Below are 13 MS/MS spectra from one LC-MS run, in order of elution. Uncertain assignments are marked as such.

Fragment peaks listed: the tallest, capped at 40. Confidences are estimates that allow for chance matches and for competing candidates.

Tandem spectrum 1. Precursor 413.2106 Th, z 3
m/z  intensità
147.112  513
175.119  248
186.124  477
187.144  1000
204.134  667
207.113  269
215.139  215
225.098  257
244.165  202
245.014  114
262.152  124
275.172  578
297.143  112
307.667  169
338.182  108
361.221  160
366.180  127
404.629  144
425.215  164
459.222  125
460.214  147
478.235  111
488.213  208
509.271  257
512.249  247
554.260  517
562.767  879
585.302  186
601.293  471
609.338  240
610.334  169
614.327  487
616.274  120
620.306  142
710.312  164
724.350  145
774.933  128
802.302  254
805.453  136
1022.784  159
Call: IDRSEQSFAGK
Confidence: 0.99
PTMs: none | Calculated monoisotopic mass: 1236.6099 Da | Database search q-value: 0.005 | Measured neutral mass: 1236.610 Da
Assignments: {"147.112": "y1", "186.124": "y2-H2O", "204.134": "y2", "275.172": "y3", "509.271": "y5", "554.260": "y10-NH3 2+", "562.767": "y10 2+", "601.293": "b5", "620.306": "y6-NH3"}

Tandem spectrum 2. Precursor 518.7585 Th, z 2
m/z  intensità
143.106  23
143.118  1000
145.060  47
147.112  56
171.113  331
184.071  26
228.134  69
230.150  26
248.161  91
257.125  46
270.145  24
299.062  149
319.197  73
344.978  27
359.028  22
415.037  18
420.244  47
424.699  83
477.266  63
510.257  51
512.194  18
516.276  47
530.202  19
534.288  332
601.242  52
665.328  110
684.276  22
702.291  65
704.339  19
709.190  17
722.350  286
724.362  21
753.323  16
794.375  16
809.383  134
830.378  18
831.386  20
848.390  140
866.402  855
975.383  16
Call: GIGSGMGGTATK
Confidence: 0.99
PTMs: none | Calculated monoisotopic mass: 1035.5019 Da | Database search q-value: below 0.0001 | Measured neutral mass: 1035.502 Da
Assignments: {"143.118": "a2", "145.060": "internal GS", "147.112": "y1", "171.113": "b2", "228.134": "b3", "230.150": "y2-H2O", "248.161": "y2", "319.197": "y3", "420.244": "y4", "424.699": "y10-H2O 2+", "477.266": "y5", "516.276": "y6-H2O", "534.288": "y6", "665.328": "y7", "704.339": "y8-H2O", "722.350": "y8", "809.383": "y9", "848.390": "y10-H2O", "866.402": "y10"}

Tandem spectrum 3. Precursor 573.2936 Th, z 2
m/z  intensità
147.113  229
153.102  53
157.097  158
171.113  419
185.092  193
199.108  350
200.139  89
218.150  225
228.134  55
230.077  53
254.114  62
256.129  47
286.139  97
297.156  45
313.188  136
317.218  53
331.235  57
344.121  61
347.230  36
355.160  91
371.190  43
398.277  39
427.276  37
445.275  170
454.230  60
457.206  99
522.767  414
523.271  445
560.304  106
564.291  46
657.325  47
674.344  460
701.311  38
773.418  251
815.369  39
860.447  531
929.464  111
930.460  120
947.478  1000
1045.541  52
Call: TPSSVNDNLAK
Confidence: 0.99
PTMs: none | Calculated monoisotopic mass: 1144.5724 Da | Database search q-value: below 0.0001 | Measured neutral mass: 1144.573 Da
Assignments: {"147.113": "y1", "157.097": "internal PS-CO", "171.113": "a2", "185.092": "internal PS", "199.108": "b2", "200.139": "y2-H2O", "218.150": "y2", "228.134": "internal NL", "230.077": "internal ND", "286.139": "b3", "331.235": "y3", "344.121": "internal NDN", "355.160": "b4-H2O", "371.190": "internal PSSV", "445.275": "y4", "454.230": "b5-H2O", "457.206": "internal NDNL", "522.767": "y10 2+", "523.271": "y10 2+ M+1", "560.304": "y5", "564.291": "p-H2O 2+", "657.325": "y6-NH3", "674.344": "y6", "701.311": "b7", "773.418": "y7", "860.447": "y8", "929.464": "y9-H2O", "930.460": "y9-NH3", "947.478": "y9"}

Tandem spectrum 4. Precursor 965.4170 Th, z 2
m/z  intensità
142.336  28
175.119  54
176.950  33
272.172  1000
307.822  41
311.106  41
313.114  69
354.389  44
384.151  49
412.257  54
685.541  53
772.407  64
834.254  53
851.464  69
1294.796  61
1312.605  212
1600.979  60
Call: YGYM(+15.99)SPEQADGQSIDPR
Confidence: 0.90
PTMs: oxidation on M4 | Calculated monoisotopic mass: 1928.8211 Da | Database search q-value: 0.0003 | Measured neutral mass: 1928.819 Da
Assignments: {"175.119": "y1", "272.172": "y2", "311.106": "internal YM(+15.99)", "384.151": "b3", "772.407": "y7", "1312.605": "y12"}

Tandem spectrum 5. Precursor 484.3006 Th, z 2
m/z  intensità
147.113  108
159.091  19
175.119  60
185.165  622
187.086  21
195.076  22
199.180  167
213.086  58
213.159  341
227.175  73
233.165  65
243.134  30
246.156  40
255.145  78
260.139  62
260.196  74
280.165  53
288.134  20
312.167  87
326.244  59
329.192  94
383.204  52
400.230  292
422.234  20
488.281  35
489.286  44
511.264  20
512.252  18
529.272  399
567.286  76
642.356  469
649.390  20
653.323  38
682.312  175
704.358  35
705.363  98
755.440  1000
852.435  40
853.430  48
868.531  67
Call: VILIEAGPR
Confidence: 0.70
Lower-ranked matches: VLLIEAGPR (0.25)
Measured neutral mass: 966.587 Da
Assignments (top candidate): {"175.119": "y1", "185.165": "a2", "199.180": "internal IL-CO", "213.159": "b2", "227.175": "internal IL", "243.134": "internal IE", "255.145": "y2-NH3", "312.167": "y3-NH3", "326.244": "b3", "329.192": "y3", "383.204": "y4-NH3", "400.230": "y4", "511.264": "y5-H2O", "529.272": "y5", "642.356": "y6", "755.440": "y7", "868.531": "y8"}

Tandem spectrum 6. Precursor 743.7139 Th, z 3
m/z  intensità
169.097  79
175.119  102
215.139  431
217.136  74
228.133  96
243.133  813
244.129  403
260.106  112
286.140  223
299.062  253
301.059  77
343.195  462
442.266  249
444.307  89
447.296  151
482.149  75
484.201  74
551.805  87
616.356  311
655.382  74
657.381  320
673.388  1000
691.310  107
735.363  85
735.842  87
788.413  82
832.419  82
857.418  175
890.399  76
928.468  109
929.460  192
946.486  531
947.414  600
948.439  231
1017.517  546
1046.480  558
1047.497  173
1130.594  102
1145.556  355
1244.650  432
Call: IEIQDDGTINIASADPEATKK
Confidence: 0.90
PTMs: none | Calculated monoisotopic mass: 2228.1172 Da | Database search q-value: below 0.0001 | Measured neutral mass: 2228.120 Da
Assignments: {"215.139": "a2", "228.133": "internal IN", "243.133": "b2", "447.296": "y4", "655.382": "y6-H2O", "673.388": "y6", "788.413": "y7", "928.468": "y9-H2O", "929.460": "y9-NH3", "946.486": "y9", "1017.517": "y10", "1130.594": "y11", "1244.650": "y12"}
Likely also present: SGVVVVGAQWGDEGK (2+), giving b3 244.129, b4 343.195, b5 442.266, y8 890.399, y11 1145.556

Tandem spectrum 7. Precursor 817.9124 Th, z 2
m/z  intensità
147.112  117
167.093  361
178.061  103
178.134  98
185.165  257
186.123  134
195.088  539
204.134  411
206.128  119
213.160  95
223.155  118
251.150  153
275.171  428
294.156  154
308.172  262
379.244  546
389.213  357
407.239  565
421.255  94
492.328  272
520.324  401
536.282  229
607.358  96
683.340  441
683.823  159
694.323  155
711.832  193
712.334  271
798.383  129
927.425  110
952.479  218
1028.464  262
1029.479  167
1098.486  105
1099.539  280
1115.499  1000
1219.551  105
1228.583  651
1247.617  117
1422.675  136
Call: LVGHLSTEDFFNAGK
Confidence: 0.99
PTMs: none | Calculated monoisotopic mass: 1633.8100 Da | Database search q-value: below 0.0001 | Measured neutral mass: 1633.810 Da
Assignments: {"147.112": "y1", "167.093": "internal GH-CO", "185.165": "a2", "186.123": "y2-H2O", "195.088": "internal GH", "204.134": "y2", "213.160": "b2", "223.155": "internal HL-CO", "251.150": "internal HL", "275.171": "y3", "294.156": "internal VGH", "308.172": "internal GHL", "379.244": "a4", "389.213": "y4", "407.239": "b4", "492.328": "a5", "520.324": "b5", "536.282": "y5", "607.358": "b6", "711.832": "y13 2+", "712.334": "y13 2+ M+1", "798.383": "y7", "927.425": "y8", "952.479": "b9", "1028.464": "y9", "1099.539": "b10", "1115.499": "y10", "1228.583": "y11", "1422.675": "y13"}

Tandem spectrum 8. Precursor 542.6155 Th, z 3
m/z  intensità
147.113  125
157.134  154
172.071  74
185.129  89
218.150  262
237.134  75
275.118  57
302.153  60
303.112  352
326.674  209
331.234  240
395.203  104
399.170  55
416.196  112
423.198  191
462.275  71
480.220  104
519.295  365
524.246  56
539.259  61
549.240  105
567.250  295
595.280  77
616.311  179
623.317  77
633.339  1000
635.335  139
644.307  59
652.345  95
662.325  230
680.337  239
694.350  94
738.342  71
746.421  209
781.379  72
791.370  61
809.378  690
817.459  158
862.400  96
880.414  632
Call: ADVHGSLEAINGMLAK
Confidence: 0.99
PTMs: none | Calculated monoisotopic mass: 1624.8243 Da | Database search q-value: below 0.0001 | Measured neutral mass: 1624.825 Da
Assignments: {"147.113": "y1", "157.134": "internal AI-CO", "172.071": "internal NG", "185.129": "internal AI", "218.150": "y2", "237.134": "internal VH", "302.153": "internal GML", "303.112": "internal NGM", "331.234": "y3", "395.203": "a4", "416.196": "internal INGM", "423.198": "b4", "462.275": "y4", "480.220": "b5", "519.295": "y5", "539.259": "a6", "549.240": "b6-H2O", "567.250": "b6", "616.311": "y6-NH3", "633.339": "y6", "652.345": "a7", "662.325": "b7-H2O", "680.337": "b7", "746.421": "y7", "781.379": "a8", "791.370": "b8-H2O", "809.378": "b8", "817.459": "y8", "862.400": "b9-H2O", "880.414": "b9"}

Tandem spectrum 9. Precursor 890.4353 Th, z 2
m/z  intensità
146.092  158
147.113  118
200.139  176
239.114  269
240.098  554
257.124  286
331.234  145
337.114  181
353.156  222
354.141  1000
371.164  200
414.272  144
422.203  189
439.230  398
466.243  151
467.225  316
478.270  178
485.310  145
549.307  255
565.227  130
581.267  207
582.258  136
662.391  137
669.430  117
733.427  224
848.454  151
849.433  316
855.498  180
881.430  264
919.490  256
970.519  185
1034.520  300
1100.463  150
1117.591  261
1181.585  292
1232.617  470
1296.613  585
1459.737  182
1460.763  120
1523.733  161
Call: QQNIDFDADALAM(+15.99)ALK
Confidence: 0.99
PTMs: oxidation on M13 | Calculated monoisotopic mass: 1778.8509 Da | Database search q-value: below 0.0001 | Measured neutral mass: 1778.856 Da
Assignments: {"147.113": "y1", "239.114": "b2-H2O", "240.098": "b2-NH3", "257.124": "b2", "331.234": "y3", "353.156": "b3-H2O", "354.141": "b3-NH3", "371.164": "b3", "414.272": "y4-CH4SO", "466.243": "b4-H2O", "467.225": "b4-NH3", "478.270": "y4", "485.310": "y5-CH4SO", "549.307": "y5", "581.267": "b5-H2O", "582.258": "b5-NH3", "662.391": "y6", "669.430": "y7-CH4SO", "733.427": "y7", "848.454": "y8", "855.498": "y9-CH4SO", "881.430": "p-H2O 2+", "919.490": "y9", "970.519": "y10-CH4SO", "1034.520": "y10", "1100.463": "b10-H2O", "1117.591": "y11-CH4SO", "1181.585": "y11", "1232.617": "y12-CH4SO", "1296.613": "y12", "1459.737": "y14-CH4SO", "1523.733": "y14"}

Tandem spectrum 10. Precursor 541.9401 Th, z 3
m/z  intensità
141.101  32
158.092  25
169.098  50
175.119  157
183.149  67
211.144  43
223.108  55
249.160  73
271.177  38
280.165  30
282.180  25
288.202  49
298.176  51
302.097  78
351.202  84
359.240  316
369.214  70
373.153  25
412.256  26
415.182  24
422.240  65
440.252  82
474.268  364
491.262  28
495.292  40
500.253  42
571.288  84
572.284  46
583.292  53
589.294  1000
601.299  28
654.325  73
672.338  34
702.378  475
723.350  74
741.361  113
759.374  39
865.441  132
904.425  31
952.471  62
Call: APISAMTSYIDDALR
Confidence: 0.99
PTMs: none | Calculated monoisotopic mass: 1622.7974 Da | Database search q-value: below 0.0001 | Measured neutral mass: 1622.798 Da
Assignments: {"141.101": "a2", "158.092": "y1-NH3", "169.098": "b2", "175.119": "y1", "183.149": "internal PI-CO", "211.144": "internal PI", "271.177": "y2-NH3", "280.165": "internal PIS-H2O", "282.180": "b3", "288.202": "y2", "298.176": "internal PIS", "302.097": "internal DDA", "351.202": "b4-H2O", "359.240": "y3", "369.214": "b4", "412.256": "a5", "415.182": "internal IDDA", "422.240": "b5-H2O", "440.252": "b5", "474.268": "y4", "500.253": "internal PISAM", "571.288": "b6", "589.294": "y5", "601.299": "internal PISAMT", "654.325": "b7-H2O", "672.338": "b7", "702.378": "y6", "741.361": "b8-H2O", "759.374": "b8", "865.441": "y7", "904.425": "b9-H2O", "952.471": "y8"}

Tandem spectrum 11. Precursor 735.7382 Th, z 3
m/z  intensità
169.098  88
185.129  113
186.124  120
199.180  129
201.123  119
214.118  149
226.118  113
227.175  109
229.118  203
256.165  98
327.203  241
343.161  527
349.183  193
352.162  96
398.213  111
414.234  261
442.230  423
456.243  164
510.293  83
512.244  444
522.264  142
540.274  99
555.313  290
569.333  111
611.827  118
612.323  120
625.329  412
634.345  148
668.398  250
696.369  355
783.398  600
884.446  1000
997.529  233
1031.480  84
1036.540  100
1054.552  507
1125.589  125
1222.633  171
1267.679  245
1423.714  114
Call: VENVIIIGSGPAGLTSAIYSSR at M+1
Confidence: 0.90
PTMs: none | Calculated monoisotopic mass: 2203.1848 Da | Measured neutral mass: 2204.193 Da (M+1 peak)
Assignments: {"169.098": "internal PA", "185.129": "internal AI", "186.124": "internal NV-CO", "199.180": "internal II-CO", "201.123": "a2", "214.118": "internal NV", "226.118": "internal GPA", "227.175": "internal II", "229.118": "b2", "327.203": "internal NVI", "343.161": "b3", "349.183": "y3", "414.234": "a4", "442.230": "b4", "456.243": "internal ENVI", "512.244": "y4", "555.313": "b5", "611.827": "y12 2+", "612.323": "y12 2+ M+1", "625.329": "y5", "668.398": "b6", "696.369": "y6", "783.398": "y7", "884.446": "y8", "997.529": "y9", "1036.540": "y10-H2O", "1054.552": "y10", "1125.589": "y11", "1222.633": "y12", "1423.714": "y15"}

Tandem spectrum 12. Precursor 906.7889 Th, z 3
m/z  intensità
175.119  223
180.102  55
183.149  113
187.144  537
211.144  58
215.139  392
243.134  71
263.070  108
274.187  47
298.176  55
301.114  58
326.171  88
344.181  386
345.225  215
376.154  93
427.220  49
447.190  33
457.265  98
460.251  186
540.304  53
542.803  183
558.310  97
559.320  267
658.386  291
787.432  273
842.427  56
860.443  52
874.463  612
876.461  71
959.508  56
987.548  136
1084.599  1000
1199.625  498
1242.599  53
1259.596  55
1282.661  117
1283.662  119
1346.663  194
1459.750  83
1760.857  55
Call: TIEITSSQVNDALM(+15.99)DPLSEVVDAVR
Confidence: 0.99
PTMs: oxidation on M14 | Calculated monoisotopic mass: 2717.3429 Da | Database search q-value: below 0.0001 | Measured neutral mass: 2717.345 Da
Assignments: {"175.119": "y1", "183.149": "internal PL-CO", "187.144": "a2", "211.144": "internal PL", "215.139": "b2", "243.134": "internal IE", "263.070": "internal M(+15.99)D", "274.187": "y2", "298.176": "internal PLS", "301.114": "internal NDA", "326.171": "b3-H2O", "344.181": "b3", "345.225": "y3", "376.154": "internal LM(+15.99)D", "427.220": "internal PLSE", "447.190": "internal DALM(+15.99)", "457.265": "b4", "460.251": "y4", "540.304": "b5-H2O", "542.803": "y10 2+", "558.310": "b5", "559.320": "y5", "658.386": "y6", "787.432": "y7", "842.427": "b8-H2O", "860.443": "b8", "874.463": "y8", "959.508": "b9", "987.548": "y9", "1084.599": "y10", "1199.625": "y11", "1282.661": "y12-CH4SO", "1283.662": "y12-CH4SO M+1", "1346.663": "y12", "1459.750": "y13"}

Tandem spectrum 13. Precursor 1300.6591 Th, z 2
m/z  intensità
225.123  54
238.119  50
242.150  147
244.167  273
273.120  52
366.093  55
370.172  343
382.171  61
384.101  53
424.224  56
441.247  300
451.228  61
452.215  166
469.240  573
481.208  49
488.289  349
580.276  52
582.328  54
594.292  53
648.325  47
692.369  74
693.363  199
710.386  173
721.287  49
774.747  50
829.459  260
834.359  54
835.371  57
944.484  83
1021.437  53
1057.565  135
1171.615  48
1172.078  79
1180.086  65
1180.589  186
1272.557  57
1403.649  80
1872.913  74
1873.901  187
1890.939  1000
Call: LQPTGNVPSFMEEIIDNNLPFPK
Confidence: 0.90
PTMs: none | Calculated monoisotopic mass: 2599.2992 Da | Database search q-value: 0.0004 | Measured neutral mass: 2599.304 Da
Assignments: {"225.123": "b2-NH3", "242.150": "b2", "244.167": "y2", "273.120": "internal TGN", "370.172": "internal PTGN", "469.240": "internal PTGNV", "488.289": "y4", "594.292": "b6-NH3", "692.369": "b7-H2O", "693.363": "b7-NH3", "710.386": "b7", "721.287": "internal PSFMEE", "829.459": "y7", "944.484": "y8", "1057.565": "y9", "1180.086": "y21 2+", "1872.913": "y16-H2O", "1873.901": "y16-NH3", "1890.939": "y16"}

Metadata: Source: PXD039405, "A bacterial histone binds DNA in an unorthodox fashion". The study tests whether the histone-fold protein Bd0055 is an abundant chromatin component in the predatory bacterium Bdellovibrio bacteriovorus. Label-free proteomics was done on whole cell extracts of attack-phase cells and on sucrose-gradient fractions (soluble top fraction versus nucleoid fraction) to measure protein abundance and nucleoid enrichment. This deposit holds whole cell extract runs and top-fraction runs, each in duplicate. Recorded for this sample: organism: Bdellovibrio bacteriovorus; material: cells; extract: whole cell extract; method: Q Exactive, HCD, 120 min gradient. The protein sample was treated with trypsin for digestion. Fragmentation: HCD.